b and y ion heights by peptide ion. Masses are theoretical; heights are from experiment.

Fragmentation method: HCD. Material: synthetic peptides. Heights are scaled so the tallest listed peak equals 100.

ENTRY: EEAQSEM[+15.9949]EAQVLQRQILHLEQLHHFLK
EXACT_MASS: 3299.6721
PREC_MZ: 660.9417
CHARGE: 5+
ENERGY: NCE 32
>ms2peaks
(147.113 | 82) <y1>
(204.136 | 15) <y3++>
(260.197 | 65) <y2>
(330.130 | 9) <b3>
(407.265 | 36) <y3>
(458.188 | 10) <b4>
(544.324 | 46) <y4>
(545.220 | 12) <b5>
(582.830 | 23) <y9++>
(647.371 | 25) <y15+++>
(651.359 | 38) <y10++>
(681.383 | 27) <y5>
(685.065 | 51) <y16+++>
(707.901 | 19) <y11++>
(718.088 | 46) <y17+++>
(760.774 | 84) <y18+++>
(784.453 | 100) <y19+++>
(827.468 | 69) <y20+++>
(828.473 | 41) <y13++>
(876.479 | 61) <y21+++>
(922.526 | 15) <y7>
(948.504 | 17) <y23+++>
(1051.568 | 35) <y8>
(1164.652 | 17) <y9>
$$$$

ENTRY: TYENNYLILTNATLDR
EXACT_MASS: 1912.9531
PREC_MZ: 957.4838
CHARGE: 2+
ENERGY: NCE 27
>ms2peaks
(175.119 | 20) <y1>
(265.118 | 23) <b2>
(290.146 | 10) <y2>
(394.161 | 7) <b3>
(403.230 | 8) <y3>
(504.278 | 8) <y4>
(575.315 | 11) <y5>
(622.247 | 7) <b5>
(689.358 | 19) <y6>
(785.310 | 13) <b6>
(790.405 | 53) <y7>
(903.489 | 100) <y8>
(1011.478 | 7) <b8>
(1016.573 | 95) <y9>
(1129.658 | 84) <y10>
(1292.721 | 25) <y11>
(1406.764 | 13) <y12>
(1520.807 | 14) <y13>
(1649.849 | 9) <y14>
$$$$

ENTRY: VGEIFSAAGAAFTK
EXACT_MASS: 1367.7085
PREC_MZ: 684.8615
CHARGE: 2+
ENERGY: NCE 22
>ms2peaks
(147.113 | 4) <y1>
(157.097 | 8) <b2>
(248.160 | 8) <y2>
(286.140 | 45) <b3>
(395.229 | 9) <y3>
(399.224 | 35) <b4>
(466.266 | 9) <y4>
(485.753 | 1) <y10++>
(537.303 | 5) <y5>
(542.295 | 3) <y11++>
(546.292 | 21) <b5>
(594.325 | 33) <y6>
(606.817 | 5) <y12++>
(633.324 | 6) <b6>
(635.327 | 4) <y13++>
(665.362 | 32) <y7>
(704.361 | 8) <b7>
(736.399 | 28) <y8>
(775.398 | 10) <b8>
(823.431 | 70) <y9>
(832.420 | 2) <b9>
(903.457 | 3) <b10>
(970.499 | 100) <y10>
(974.494 | 4) <b11>
(1083.583 | 19) <y11>
(1121.563 | 3) <b12>
(1212.626 | 2) <y12>
(1222.610 | 2) <b13>
(1269.647 | 6) <y13>
$$$$

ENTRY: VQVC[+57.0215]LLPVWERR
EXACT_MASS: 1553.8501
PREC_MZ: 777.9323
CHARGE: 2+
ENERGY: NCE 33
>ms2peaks
(175.119 | 39) <y1>
(228.134 | 100) <b2>
(327.203 | 25) <b3>
(331.220 | 40) <y2>
(421.735 | 14) <y6++>
(460.263 | 4) <y3>
(478.277 | 7) <y7++>
(487.233 | 14) <b4>
(534.819 | 6) <y8++>
(600.317 | 13) <b5>
(614.835 | 11) <y9++>
(646.342 | 5) <y4>
(664.369 | 28) <y10++>
(713.401 | 10) <b6>
(728.398 | 26) <y11++>
(745.410 | 1) <y5>
(842.463 | 55) <y6>
(909.523 | 1) <b8>
(955.547 | 14) <y7>
(1068.631 | 9) <y8>
(1224.645 | 2) <b10>
(1228.662 | 15) <y9>
(1327.730 | 11) <y10>
(1380.746 | 9) <b11>
$$$$

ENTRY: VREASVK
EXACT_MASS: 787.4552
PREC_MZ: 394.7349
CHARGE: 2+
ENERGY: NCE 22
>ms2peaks
(147.113 | 56) <y1>
(246.181 | 7) <y2>
(256.177 | 2) <b2>
(272.148 | 1) <b5++>
(333.213 | 2) <y3>
(345.201 | 2) <y6++>
(385.219 | 7) <b3>
(456.257 | 3) <b4>
(533.293 | 5) <y5>
(543.289 | 37) <b5>
(642.357 | 100) <b6>
(689.394 | 1) <y6>
$$$$

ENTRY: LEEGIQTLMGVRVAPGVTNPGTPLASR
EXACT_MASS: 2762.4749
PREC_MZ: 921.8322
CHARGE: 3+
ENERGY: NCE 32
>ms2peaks
(175.119 | 36) <y1>
(243.134 | 65) <b2>
(272.166 | 9) <y5++>
(372.177 | 9) <b3>
(429.198 | 35) <b4>
(542.282 | 9) <b5>
(543.325 | 24) <y5>
(670.341 | 8) <b6>
(701.394 | 16) <y7>
(796.947 | 12) <y16++>
(798.447 | 81) <y8>
(846.481 | 10) <y17++>
(874.992 | 29) <y18++>
(912.490 | 25) <y9>
(940.512 | 48) <y19++>
(997.054 | 44) <y20++>
(1013.537 | 19) <y10>
(1047.578 | 80) <y21++>
(1111.607 | 100) <y22++>
(1112.606 | 49) <y11>
(1196.660 | 33) <y24++>
(1261.181 | 39) <y25++>
(1266.680 | 28) <y13>
$$$$

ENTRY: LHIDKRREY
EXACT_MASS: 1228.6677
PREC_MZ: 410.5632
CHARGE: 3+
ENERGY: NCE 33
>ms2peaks
(182.081 | 1) <y1>
(251.150 | 25) <b2>
(312.167 | 1) <y4++>
(364.234 | 3) <b3>
(376.214 | 100) <y5++>
(433.728 | 4) <y6++>
(467.225 | 2) <y3>
(479.261 | 7) <b4>
(490.270 | 31) <y7++>
(558.799 | 32) <y8++>
(751.421 | 1) <y5>
(866.448 | 1) <y6>
$$$$

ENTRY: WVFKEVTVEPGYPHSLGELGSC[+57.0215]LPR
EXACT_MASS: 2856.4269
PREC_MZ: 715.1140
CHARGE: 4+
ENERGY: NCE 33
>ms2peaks
(175.119 | 38) <y1>
(272.172 | 25) <y2>
(286.155 | 33) <b2>
(316.663 | 5) <y5++>
(385.256 | 12) <y3>
(433.223 | 6) <b3>
(445.742 | 6) <b7++>
(545.286 | 17) <y4>
(580.623 | 9) <y16+++>
(632.318 | 33) <y5>
(663.335 | 15) <y12++>
(689.340 | 66) <y6>
(690.342 | 37) <y19+++>
(711.862 | 60) <y13++>
(718.366 | 25) <b12++>
(789.429 | 14) <b6>
(793.393 | 12) <y14++>
(802.424 | 32) <y7>
(821.904 | 26) <y15++>
(870.430 | 100) <y16++>
(890.477 | 30) <b7>
(931.467 | 9) <y8>
(935.480 | 7) <b16++>
(984.486 | 8) <y18++>
(988.488 | 37) <y9>
(1101.572 | 13) <y10>
(1118.588 | 8) <b9>
(1188.604 | 26) <y11>
(1325.663 | 10) <y12>
(1422.716 | 16) <y13>
$$$$

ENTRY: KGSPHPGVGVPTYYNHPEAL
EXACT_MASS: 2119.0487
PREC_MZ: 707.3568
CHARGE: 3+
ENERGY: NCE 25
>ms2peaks
(132.102 | 3) <y1>
(203.139 | 2) <y2>
(273.156 | 1) <b3>
(331.174 | 6) <b7++>
(380.709 | 11) <b8++>
(409.219 | 38) <b9++>
(429.234 | 16) <y4>
(458.754 | 86) <b10++>
(503.735 | 1) <y8++>
(507.267 | 27) <b5>
(557.804 | 8) <b12++>
(566.293 | 3) <y5>
(602.785 | 100) <y10++>
(639.336 | 4) <b13++>
(652.320 | 2) <y11++>
(661.342 | 1) <b7>
(680.336 | 5) <y6>
(720.867 | 3) <b14++>
(760.410 | 4) <b8>
(807.402 | 13) <y15++>
(817.432 | 13) <b9>
(843.400 | 10) <y7>
(846.418 | 8) <b16++>
(916.500 | 71) <b10>
(959.466 | 1) <b18++>
(994.984 | 2) <b19++>
(996.484 | 5) <y19++>
(1006.463 | 13) <y8>
(1107.510 | 9) <y9>
(1114.600 | 2) <b12>
(1204.563 | 34) <y10>
(1360.653 | 1) <y12>
$$$$

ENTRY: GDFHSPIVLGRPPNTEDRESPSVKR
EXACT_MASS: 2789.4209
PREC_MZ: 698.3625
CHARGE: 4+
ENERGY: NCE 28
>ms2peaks
(173.056 | 1) <b2>
(175.119 | 12) <y1>
(303.214 | 1) <y2>
(457.183 | 17) <b4>
(479.775 | 8) <y8++>
(537.289 | 17) <y9++>
(537.941 | 2) <y14+++>
(544.215 | 25) <b5>
(590.317 | 7) <b11++>
(608.982 | 2) <y16+++>
(646.677 | 3) <y17+++>
(652.334 | 2) <y11++>
(663.669 | 2) <b18+++>
(673.399 | 3) <y6>
(679.699 | 5) <y18+++>
(709.355 | 2) <y12++>
(717.394 | 2) <y19+++>
(744.391 | 3) <b14++>
(749.745 | 100) <y20+++>
(754.352 | 2) <b7>
(778.756 | 87) <y21+++>
(802.442 | 1) <y7>
(806.408 | 10) <y14++>
(824.442 | 15) <y22+++>
(853.420 | 2) <b8>
(859.436 | 5) <b16++>
(872.777 | 7) <b24+++>
(916.950 | 2) <b17++>
(1151.564 | 4) <b21++>
$$$$

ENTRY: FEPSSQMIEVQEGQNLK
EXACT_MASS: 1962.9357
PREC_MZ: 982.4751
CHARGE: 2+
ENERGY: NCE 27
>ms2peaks
(147.113 | 2) <y1>
(277.118 | 6) <b2>
(374.240 | 3) <y3>
(559.320 | 5) <y5>
(676.294 | 2) <b6>
(688.362 | 6) <y6>
(807.334 | 2) <b7>
(816.421 | 11) <y7>
(844.420 | 100) <y15++>
(915.489 | 14) <y8>
(920.418 | 3) <b8>
(1044.532 | 23) <y9>
(1049.461 | 2) <b9>
(1148.529 | 2) <b10>
(1157.616 | 18) <y10>
(1288.657 | 13) <y11>
(1416.715 | 3) <y12>
(1503.747 | 6) <y13>
(1590.779 | 3) <y14>
(1687.832 | 6) <y15>
$$$$

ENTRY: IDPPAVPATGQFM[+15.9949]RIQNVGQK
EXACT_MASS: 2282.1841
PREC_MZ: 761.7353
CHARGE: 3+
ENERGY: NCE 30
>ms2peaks
(147.113 | 7) <y1>
(229.118 | 8) <b2>
(332.193 | 16) <y3>
(337.185 | 2) <y6++>
(431.261 | 2) <y4>
(545.295 | 5) <y9++>
(545.304 | 5) <y5>
(593.329 | 8) <b6>
(673.363 | 2) <y6>
(761.419 | 14) <b8>
(761.893 | 20) <y13++>
(797.412 | 3) <y14++>
(845.938 | 100) <y15++>
(895.473 | 12) <y16++>
(930.991 | 14) <y17++>
(979.517 | 36) <y18++>
(1028.044 | 11) <y19++>
(1690.869 | 2) <y15>
$$$$

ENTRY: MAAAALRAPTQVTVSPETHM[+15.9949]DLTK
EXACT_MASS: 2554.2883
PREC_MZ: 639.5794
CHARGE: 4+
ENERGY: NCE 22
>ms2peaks
(147.113 | 1) <y1>
(203.085 | 50) <b2>
(248.160 | 1) <y2>
(274.122 | 29) <b3>
(343.194 | 1) <b7++>
(345.159 | 15) <b4>
(361.245 | 2) <y3>
(378.713 | 1) <b8++>
(416.196 | 8) <b5>
(431.210 | 2) <y7++>
(458.891 | 1) <y12+++>
(476.271 | 1) <y4>
(477.763 | 2) <b10++>
(491.913 | 2) <y13+++>
(529.280 | 3) <b6>
(541.792 | 5) <b11++>
(544.258 | 9) <y9++>
(587.774 | 9) <y10++>
(591.327 | 4) <b12++>
(600.633 | 3) <y16+++>
(623.307 | 2) <y5>
(624.312 | 5) <y17+++>
(637.308 | 8) <y11++>
(641.850 | 2) <b13++>
(676.346 | 9) <y18+++>
(685.381 | 2) <b7>
(687.832 | 18) <y12++>
(714.040 | 28) <y19+++>
(737.366 | 10) <y13++>
(737.719 | 49) <y20+++>
(756.419 | 3) <b8>
(760.366 | 1) <y6>
(761.398 | 49) <y21+++>
(785.078 | 100) <y22+++>
(801.396 | 3) <y14++>
(803.735 | 1) <b23+++>
(808.757 | 37) <y23+++>
(851.919 | 1) <y15++>
(861.413 | 1) <y7>
(1082.578 | 1) <b11>
(1087.509 | 4) <y9>
(1174.541 | 4) <y10>
(1273.609 | 1) <y11>
$$$$

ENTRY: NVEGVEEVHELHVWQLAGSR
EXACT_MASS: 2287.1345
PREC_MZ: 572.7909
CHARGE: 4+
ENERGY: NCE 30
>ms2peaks
(175.119 | 28) <y1>
(214.119 | 65) <b2>
(319.172 | 18) <y3>
(343.161 | 13) <b3>
(390.210 | 37) <y4>
(409.219 | 41) <y7++>
(458.754 | 14) <y8++>
(478.253 | 14) <y12+++>
(503.294 | 55) <y5>
(511.276 | 14) <y13+++>
(527.283 | 13) <y9++>
(583.825 | 16) <y10++>
(597.304 | 28) <y15+++>
(630.327 | 45) <y16+++>
(631.352 | 59) <y6>
(648.346 | 14) <y11++>
(649.334 | 72) <y17+++>
(692.348 | 89) <y18+++>
(716.876 | 53) <y12++>
(766.410 | 25) <y13++>
(817.432 | 100) <y7>
(830.931 | 24) <y14++>
(895.453 | 46) <y15++>
(916.500 | 22) <y8>
(973.498 | 12) <y17++>
$$$$